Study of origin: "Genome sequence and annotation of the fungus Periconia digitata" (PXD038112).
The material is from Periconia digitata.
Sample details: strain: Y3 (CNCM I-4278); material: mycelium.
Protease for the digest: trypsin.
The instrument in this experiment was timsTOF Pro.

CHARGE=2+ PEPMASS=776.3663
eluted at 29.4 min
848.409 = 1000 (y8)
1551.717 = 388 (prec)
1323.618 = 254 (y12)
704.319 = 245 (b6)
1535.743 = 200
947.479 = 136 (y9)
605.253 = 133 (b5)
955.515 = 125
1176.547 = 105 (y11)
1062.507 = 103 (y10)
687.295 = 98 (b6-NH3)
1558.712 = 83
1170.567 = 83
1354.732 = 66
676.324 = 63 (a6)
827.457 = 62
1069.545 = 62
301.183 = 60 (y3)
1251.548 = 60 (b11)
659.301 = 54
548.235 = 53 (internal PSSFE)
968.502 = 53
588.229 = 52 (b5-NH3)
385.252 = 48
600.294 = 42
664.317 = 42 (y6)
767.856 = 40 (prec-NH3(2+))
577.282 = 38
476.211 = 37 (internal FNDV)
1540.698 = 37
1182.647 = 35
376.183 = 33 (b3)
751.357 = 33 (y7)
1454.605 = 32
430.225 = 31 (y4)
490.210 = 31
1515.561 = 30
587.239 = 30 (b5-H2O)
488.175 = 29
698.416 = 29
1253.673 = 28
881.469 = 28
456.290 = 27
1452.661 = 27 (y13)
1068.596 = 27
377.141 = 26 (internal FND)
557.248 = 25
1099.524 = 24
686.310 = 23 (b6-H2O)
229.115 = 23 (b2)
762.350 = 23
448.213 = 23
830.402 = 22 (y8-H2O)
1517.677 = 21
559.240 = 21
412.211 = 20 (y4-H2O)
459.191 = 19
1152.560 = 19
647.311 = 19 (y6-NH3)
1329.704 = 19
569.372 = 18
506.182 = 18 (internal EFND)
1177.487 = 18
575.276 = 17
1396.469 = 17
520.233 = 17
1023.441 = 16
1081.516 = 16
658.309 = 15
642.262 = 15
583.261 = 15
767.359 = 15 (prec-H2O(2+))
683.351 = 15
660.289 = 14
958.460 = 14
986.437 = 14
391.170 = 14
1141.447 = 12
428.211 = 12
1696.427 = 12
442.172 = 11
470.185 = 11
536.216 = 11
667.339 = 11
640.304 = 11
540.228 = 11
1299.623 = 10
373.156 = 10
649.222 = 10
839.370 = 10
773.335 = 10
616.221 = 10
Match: VEFNDVPSSFEPGK
Confidence: secure
Mods: none | Formula: C70H102N16O24 | Calculated monoisotopic mass: 1550.7253 Da | Explained intensity: 63% | Bond coverage: 10 of 13 | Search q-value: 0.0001 | Species: Periconia digitata